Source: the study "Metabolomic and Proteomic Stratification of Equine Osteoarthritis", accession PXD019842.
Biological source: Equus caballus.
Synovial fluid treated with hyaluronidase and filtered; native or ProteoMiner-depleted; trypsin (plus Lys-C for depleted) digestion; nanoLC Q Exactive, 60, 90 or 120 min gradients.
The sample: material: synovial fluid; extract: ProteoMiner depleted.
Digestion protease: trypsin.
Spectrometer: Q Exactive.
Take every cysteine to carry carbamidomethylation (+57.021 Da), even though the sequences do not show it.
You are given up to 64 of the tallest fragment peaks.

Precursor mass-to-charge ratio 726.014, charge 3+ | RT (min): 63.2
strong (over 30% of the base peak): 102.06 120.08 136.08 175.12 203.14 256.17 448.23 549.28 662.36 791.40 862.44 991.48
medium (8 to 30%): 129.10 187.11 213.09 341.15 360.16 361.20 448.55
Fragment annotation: 102.06 -> immonium E, 175.12 -> y1, 256.17 -> b3, 341.15 -> int PGGE, 361.20 -> y2, 448.23 -> y3, 549.28 -> y4, 662.36 -> y5, 791.40 -> y6, 862.44 -> y7, 991.48 -> y8
Candidate sequences:
#1 AAIIESPGGEMEEAELTSWR (0.90)
Modified residues: none | Molecular formula: C93H146N24O34S | Explained intensity: 62% | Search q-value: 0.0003 | Protein: C4a anaphylatoxin (LOC100059239, A0A9L0R7H5) | Species: Equus caballus | Cleavage: one end was not made by the enzyme